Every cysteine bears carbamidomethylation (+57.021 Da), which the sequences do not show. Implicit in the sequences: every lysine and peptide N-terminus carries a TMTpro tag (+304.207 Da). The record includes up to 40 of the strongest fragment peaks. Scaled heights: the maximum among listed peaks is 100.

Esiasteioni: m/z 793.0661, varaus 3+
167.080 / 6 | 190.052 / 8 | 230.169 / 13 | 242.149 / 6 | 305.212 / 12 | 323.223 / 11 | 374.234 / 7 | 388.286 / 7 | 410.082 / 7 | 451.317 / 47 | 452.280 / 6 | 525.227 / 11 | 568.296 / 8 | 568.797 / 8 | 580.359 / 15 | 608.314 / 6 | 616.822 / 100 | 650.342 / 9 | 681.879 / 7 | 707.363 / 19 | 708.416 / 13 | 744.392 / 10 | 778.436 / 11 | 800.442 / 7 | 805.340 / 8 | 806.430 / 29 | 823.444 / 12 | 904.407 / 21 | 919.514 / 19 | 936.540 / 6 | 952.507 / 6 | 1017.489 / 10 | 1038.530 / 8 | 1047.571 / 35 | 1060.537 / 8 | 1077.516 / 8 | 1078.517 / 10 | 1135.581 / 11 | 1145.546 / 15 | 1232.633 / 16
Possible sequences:
1. FS[Phospho]EGVLQPPSQDQEK [98%]
PTMs: phosphorylation on S2
Elemental formula: C89[13C]14H164N21[15N]4O36P
Precursor mass error: -4.0 ppm
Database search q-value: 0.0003
Order taken from the database: S2-G4, S10-Q11
Interpreted peaks:
167.080 / 6 none | 190.052 / 8 none | 230.169 / 13 none | 242.149 / 6 int(LQ) | 305.212 / 12 tag ion | 323.223 / 11 none | 374.234 / 7 none | 388.286 / 7 none | 410.082 / 7 none | 451.317 / 47 y_1 | 452.280 / 6 b_1 | 525.227 / 11 int(PPSQD) | 568.296 / 8 y_7(2+) | 568.797 / 8 y_7(2+)+i | 580.359 / 15 y_2 | 608.314 / 6 y_8-17(2+) | 616.822 / 100 y_8(2+) | 650.342 / 9 b_3-98 | 681.879 / 7 none | 707.363 / 19 b_4-98 | 708.416 / 13 y_3 | 744.392 / 10 none | 778.436 / 11 none | 800.442 / 7 none | 805.340 / 8 b_4 | 806.430 / 29 b_5-98 | 823.444 / 12 y_4 | 904.407 / 21 b_5 | 919.514 / 19 b_6-98 | 936.540 / 6 none | 952.507 / 6 none | 1017.489 / 10 b_6 | 1038.530 / 8 y_6 | 1047.571 / 35 b_7-98 | 1060.537 / 8 none | 1077.516 / 8 none | 1078.517 / 10 none | 1135.581 / 11 y_7 | 1145.546 / 15 b_7 | 1232.633 / 16 y_8

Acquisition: Experimental condition: fraction: 6. Proteins were cut into peptides with trypsin. The experiment used HCD for fragmentation.